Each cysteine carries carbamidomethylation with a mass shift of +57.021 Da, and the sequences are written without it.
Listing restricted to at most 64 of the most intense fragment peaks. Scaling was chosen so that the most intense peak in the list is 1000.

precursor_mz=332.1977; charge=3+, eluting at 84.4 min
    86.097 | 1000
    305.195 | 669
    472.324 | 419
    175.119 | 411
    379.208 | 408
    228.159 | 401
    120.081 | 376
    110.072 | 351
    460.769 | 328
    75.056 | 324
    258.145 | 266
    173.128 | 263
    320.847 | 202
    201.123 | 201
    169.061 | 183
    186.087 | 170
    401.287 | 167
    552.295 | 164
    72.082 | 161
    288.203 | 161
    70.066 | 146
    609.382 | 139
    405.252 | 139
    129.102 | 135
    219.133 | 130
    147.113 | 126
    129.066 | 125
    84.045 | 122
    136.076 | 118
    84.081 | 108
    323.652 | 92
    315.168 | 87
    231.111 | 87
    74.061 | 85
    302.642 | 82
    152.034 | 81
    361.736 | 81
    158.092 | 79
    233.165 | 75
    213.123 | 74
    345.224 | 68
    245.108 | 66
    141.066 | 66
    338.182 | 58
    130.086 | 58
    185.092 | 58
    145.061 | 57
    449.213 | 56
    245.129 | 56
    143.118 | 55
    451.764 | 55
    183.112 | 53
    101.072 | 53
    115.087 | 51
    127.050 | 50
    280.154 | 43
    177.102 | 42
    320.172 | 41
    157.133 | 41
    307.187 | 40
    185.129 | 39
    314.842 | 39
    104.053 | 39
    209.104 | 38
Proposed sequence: GQSLHALLR
Confidence: 99%
Runners-up: none in contention
Mods: none | Theoretical neutral mass: 993.5720 Da | Mass error: -0.7 ppm | Share of listed intensity explained: 52% | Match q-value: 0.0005 | Precursor neutral mass: 993.571 Da
Fragment matches: immonium Q-NH3 84.05; immonium L/I 86.10; immonium Q 101.07; immonium H 110.07; AL-CO internal 157.13; a(2) 158.09; b(2)-NH3 169.06; SL-CO internal 173.13; y(1) 175.12; SL-H2O internal 183.11; AL internal 185.13; b(2) 186.09; SL internal 201.12; HA internal 209.10; y(2) 288.20; y(5)^2 305.20; SLH-H2O internal 320.17; SLH internal 338.18; y(6)^2 361.74; y(3) 401.29; y(7)^2 405.25; y(8)-NH3^2 460.77; y(4) 472.32; y(5) 609.38

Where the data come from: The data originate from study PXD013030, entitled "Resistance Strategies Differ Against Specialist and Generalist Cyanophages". Conditions of this sample: organism: Synechococcus; treatment: uninfected. The peptides result from digestion with trypsin. Fragmentation by HCD; spectra measured on Q Exactive.